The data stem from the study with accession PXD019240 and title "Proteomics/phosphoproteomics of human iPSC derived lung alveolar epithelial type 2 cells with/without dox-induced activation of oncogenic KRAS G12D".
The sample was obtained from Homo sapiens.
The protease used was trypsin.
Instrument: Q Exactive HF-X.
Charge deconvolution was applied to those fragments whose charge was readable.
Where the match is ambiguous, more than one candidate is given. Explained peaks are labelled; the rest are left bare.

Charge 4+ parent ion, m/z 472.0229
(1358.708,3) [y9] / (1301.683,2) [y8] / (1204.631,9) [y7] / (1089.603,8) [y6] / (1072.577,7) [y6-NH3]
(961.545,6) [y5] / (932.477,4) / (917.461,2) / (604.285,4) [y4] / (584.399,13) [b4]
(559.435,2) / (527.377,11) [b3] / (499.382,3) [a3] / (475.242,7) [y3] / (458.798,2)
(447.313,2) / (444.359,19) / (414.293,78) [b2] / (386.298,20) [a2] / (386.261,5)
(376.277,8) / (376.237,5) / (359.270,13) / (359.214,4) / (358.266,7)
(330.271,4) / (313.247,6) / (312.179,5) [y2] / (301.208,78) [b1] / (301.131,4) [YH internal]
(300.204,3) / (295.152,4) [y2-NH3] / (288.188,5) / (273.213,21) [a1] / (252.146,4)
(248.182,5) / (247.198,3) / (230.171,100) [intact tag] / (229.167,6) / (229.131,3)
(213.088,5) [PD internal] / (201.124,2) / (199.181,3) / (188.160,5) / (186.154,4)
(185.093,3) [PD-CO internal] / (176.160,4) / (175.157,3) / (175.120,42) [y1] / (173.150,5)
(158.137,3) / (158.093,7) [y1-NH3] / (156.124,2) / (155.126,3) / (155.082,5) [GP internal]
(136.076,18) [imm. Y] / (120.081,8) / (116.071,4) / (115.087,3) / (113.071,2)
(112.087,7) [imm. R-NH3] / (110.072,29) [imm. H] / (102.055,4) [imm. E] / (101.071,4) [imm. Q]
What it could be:
  [+229.1629]-ALIGPDQK[+229.1629]EYHR (confident)
Modifications: a TMT 6/10/11-plex tag on the N-terminus and a TMT 6/10/11-plex tag on K8; Chemical formula: C79[13C]8H139N21[15N]2O23; Theoretical neutral mass: 1884.0623 Da; Error: +0.1 ppm; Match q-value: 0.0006; Stretches of unproven order: none